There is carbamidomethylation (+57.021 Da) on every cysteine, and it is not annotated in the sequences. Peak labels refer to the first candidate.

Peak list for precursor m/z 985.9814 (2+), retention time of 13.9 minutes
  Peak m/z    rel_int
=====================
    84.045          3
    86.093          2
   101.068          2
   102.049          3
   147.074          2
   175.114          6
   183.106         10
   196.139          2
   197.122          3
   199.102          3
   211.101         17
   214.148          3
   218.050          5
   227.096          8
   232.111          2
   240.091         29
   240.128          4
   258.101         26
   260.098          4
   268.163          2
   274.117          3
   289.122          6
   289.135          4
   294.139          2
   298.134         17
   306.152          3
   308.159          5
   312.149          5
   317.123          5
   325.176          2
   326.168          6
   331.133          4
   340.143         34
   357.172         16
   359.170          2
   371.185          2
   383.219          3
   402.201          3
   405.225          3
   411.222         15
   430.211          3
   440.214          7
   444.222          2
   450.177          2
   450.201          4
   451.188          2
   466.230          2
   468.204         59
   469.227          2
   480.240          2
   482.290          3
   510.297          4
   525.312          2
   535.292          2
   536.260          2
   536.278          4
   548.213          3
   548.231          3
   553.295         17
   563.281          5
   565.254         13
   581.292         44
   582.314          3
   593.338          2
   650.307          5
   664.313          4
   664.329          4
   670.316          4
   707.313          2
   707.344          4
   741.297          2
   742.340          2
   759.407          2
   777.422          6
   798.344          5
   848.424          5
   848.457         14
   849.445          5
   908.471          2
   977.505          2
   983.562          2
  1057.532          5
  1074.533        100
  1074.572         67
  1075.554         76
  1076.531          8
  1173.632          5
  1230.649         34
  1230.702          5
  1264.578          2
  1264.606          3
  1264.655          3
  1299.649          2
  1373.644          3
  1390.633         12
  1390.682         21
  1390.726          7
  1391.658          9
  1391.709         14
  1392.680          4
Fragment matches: 84.05 -> a1 | 86.09 -> imm L/I | 101.07 -> imm Q | 175.11 -> y1 | 183.11 -> a2 | 211.10 -> b2 | 274.12 -> IC internal | 289.14 -> y2-NH3 | 298.13 -> PEA internal | 306.15 -> y2 | 308.16 -> VPE-H2O internal | 312.15 -> a3 | 317.12 -> CGV internal | 326.17 -> VPE internal | 340.14 -> b3 | 357.17 -> VEQ internal | 359.17 -> VCV internal | 371.19 -> EQI internal | 405.23 -> y3 | 411.22 -> PEAL internal | 430.21 -> ICGV internal | 440.21 -> a4 | 444.22 -> ALVC internal | 450.20 -> b4-H2O | 451.19 -> b4-NH3 | 468.20 -> b4 | 480.24 -> y8-H2O(2+) | 510.30 -> PEALV internal | 548.23 -> y4-NH3 | 553.30 -> a5 | 563.28 -> b5-H2O | 565.25 -> y4 | 581.29 -> b5 | 664.33 -> y5 | 670.32 -> PEALVC internal | 741.30 -> b6 | 777.42 -> y6 | 798.34 -> b7 | 848.46 -> y7 | 977.51 -> y8 | 1057.53 -> y9-NH3 | 1074.53 -> y9 | 1075.55 -> y9 13C | 1173.63 -> y10 | 1230.65 -> y11 | 1373.64 -> y12-NH3 | 1390.68 -> y12 | 1391.71 -> y12 13C
Hits:
- (-17.03)-QVEQICGVPEALVCVMR (confidence 0.99)
Modified residues: cyclisation to pyroglutamate on the N-terminus; Elemental formula: C83H139N23O26S3; Share of listed intensity explained: 68%; Bond coverage: 15 of 16; Protein: Phosphoribosyltransferase (C2842_03750, A0AAC8N0C5); Location: 18-34; Protein's organism: Helicobacter pylori; Neutral mass: 1969.948 Da; Residues the ladder does not order: Q1-V2

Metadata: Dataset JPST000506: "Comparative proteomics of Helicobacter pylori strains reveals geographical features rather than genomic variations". Sample details: organism: Helicobacter pylori. The digest was prepared with trypsin.